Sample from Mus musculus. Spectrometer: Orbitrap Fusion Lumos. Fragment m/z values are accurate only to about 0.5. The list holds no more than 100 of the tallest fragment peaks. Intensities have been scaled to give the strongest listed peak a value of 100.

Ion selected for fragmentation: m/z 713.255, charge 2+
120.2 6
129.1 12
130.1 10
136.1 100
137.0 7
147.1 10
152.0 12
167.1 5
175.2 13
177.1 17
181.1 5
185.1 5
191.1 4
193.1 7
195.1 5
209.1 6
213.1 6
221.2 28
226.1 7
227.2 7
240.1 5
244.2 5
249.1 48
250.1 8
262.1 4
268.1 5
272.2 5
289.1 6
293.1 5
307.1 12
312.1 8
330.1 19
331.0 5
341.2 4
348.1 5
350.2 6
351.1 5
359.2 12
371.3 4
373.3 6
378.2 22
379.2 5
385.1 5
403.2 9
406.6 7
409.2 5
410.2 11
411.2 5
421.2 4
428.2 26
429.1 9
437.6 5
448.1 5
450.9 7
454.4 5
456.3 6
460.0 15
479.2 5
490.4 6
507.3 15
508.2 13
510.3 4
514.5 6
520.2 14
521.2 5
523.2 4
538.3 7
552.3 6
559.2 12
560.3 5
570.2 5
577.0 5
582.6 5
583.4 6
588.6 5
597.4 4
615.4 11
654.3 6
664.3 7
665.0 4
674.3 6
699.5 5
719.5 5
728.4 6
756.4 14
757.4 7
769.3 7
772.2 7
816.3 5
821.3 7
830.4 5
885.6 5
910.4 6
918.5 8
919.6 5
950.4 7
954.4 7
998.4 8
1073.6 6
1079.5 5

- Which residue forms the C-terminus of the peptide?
  K, lysine.

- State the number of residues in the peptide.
  Peptide length = 11 residues.

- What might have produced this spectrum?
  [Gln->pyro-Glu]-QHEEFDMS[Phospho]PDK
Assignment confidence: 99%

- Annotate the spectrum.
  129.1 = y1-H2O; 147.1 = y1; 221.2 = a2; 244.2 = y2-H2O; 249.1 = b2; 262.1 = y2; 341.2 = y3-H2O; 350.2 = a3; 359.2 = y3; 378.2 = b3; 379.2 = b3 13C; 428.2 = y4-H3PO4; 429.1 = y4-H3PO4 13C; 479.2 = a4; 507.3 = b4; 559.2 = y5-H3PO4; 560.3 = y5-H3PO4 13C; 654.3 = b5; 674.3 = y6-H3PO4; 769.3 = b6; 772.2 = y6; 821.3 = y7-H3PO4; 950.4 = y8-H3PO4; 1079.5 = y9-H3PO4

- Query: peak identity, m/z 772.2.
  You are looking at y6 at m/z 772.2, which corresponds to the last 6 residues (DMSPDK), charge 1+.